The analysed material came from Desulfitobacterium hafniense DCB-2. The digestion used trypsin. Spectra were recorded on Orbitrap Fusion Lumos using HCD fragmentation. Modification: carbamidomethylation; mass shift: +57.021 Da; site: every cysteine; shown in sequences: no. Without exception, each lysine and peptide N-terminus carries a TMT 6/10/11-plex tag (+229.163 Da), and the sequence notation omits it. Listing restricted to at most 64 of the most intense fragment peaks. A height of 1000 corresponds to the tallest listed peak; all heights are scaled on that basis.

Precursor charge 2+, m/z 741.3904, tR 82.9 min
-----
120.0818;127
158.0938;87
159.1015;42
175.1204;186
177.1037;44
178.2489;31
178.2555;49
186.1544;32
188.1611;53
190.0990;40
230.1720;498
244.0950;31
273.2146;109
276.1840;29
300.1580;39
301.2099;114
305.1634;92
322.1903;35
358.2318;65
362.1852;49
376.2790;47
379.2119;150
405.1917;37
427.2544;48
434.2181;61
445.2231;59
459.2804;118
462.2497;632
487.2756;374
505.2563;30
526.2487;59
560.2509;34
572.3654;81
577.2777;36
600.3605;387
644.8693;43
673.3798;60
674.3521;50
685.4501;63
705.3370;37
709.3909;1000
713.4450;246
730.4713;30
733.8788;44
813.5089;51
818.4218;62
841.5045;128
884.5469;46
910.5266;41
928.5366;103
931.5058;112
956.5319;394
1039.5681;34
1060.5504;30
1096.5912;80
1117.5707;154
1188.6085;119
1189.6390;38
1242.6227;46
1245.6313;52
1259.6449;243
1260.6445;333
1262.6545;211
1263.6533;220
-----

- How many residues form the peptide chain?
  A total of 11 residues.

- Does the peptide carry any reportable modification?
  Yes (oxidation on M8).

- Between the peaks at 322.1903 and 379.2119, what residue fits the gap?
  The spacing comes out at 57.0216. That corresponds to glycine (G), residue mass 57.0215.

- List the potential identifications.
  AGELLQDM(+15.99)GFR
Estimated confidence: very strong

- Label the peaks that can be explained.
  120.08 [immonium F] | 158.09 [y1-NH3] | 175.12 [y1] | 230.17 [whole tag] | 273.21 [a1] | 300.16 [internal-GEL] | 301.21 [b1] | 305.16 [y2-NH3] | 322.19 [y2] | 358.23 [b2] | 362.19 [y3-NH3] | 379.21 [y3] | 459.28 [a3] | 462.25 [y4-CH4SO] | 487.28 [b3] | 526.25 [y4] | 572.37 [a4] | 577.28 [y5-CH4SO] | 600.36 [b4] | 685.45 [a5] | 705.34 [y6-CH4SO] | 709.39 [p-CH4SO²⁺] | 713.45 [b5] | 813.51 [a6] | 818.42 [y7-CH4SO] | 841.50 [b6] | 928.54 [a7] | 931.51 [y8-CH4SO] | 956.53 [b7] | 1039.57 [b8-CH4SO] | 1060.55 [y9-CH4SO] | 1096.59 [b9-CH4SO] | 1117.57 [y10-CH4SO]

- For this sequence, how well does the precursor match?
  The computed m/z is 741.3846; the error is therefore +7.8 ppm.

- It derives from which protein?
  DNA primase (dnaG, B8FTY2), residues 327 to 337.

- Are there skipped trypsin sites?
  Zero missed sites.